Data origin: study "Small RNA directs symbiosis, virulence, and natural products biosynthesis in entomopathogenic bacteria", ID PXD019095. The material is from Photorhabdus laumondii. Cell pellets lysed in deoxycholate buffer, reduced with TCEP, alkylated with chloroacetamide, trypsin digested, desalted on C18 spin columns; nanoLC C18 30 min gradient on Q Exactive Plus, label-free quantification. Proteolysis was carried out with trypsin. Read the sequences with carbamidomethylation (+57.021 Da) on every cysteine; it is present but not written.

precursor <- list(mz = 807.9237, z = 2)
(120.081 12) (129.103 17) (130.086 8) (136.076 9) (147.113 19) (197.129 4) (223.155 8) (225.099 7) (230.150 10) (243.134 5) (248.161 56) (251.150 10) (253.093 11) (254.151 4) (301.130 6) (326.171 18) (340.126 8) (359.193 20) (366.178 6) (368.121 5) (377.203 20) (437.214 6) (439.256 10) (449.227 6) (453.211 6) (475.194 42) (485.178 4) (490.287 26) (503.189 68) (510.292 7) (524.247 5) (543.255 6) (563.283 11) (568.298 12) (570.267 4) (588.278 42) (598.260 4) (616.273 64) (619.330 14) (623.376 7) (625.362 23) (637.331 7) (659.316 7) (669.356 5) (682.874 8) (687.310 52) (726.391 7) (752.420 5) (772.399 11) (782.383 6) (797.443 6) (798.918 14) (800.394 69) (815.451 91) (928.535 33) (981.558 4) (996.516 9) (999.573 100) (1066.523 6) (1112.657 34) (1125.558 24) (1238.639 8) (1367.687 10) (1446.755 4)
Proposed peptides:
  YSDHIALPVEIETK (0.99)
Mods: none
Elemental formula: C73H115N17O24
Error: +1.7 ppm
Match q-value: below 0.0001
Organism: Photorhabdus laumondii
Neutral mass: 1613.833 Da
Residues the ladder does not order: none
Identified fragments: {"999.573": "y9", "815.451": "y7", "800.394": "b7", "503.189": "b4", "616.273": "b5", "248.161": "y2", "687.310": "b6", "588.278": "a5", "475.194": "a4", "1112.657": "y10", "928.535": "y8", "490.287": "y4", "1125.558": "b10", "625.362": "y11²⁺", "377.203": "y3", "359.193": "y3-H2O", "147.113": "y1", "326.171": "int. PVE", "129.103": "y1-H2O", "798.918": "precursor-H2O²⁺", "619.330": "y5", "568.298": "int. PVEIE", "772.399": "a7", "253.093": "int. DH", "563.283": "b10²⁺", "439.256": "int. LPVE", "251.150": "int. HI", "230.150": "y2-H2O", "1367.687": "b12", "136.076": "imm(Y)", "996.516": "b9", "682.874": "y12²⁺", "130.086": "y1-NH3", "223.155": "int. HI-CO", "340.126": "int. SDH", "1238.639": "b11", "659.316": "a6", "225.099": "int. DH-CO", "726.391": "y13²⁺", "366.178": "int. DHI", "449.227": "b8²⁺", "782.383": "b7-H2O", "797.443": "y7-H2O", "437.214": "int. DHIA", "453.211": "int. SDHI", "243.134": "int. EI", "669.356": "int. PVEIET", "485.178": "b4-H2O", "197.129": "int. PV", "598.260": "b5-H2O", "981.558": "y9-H2O"}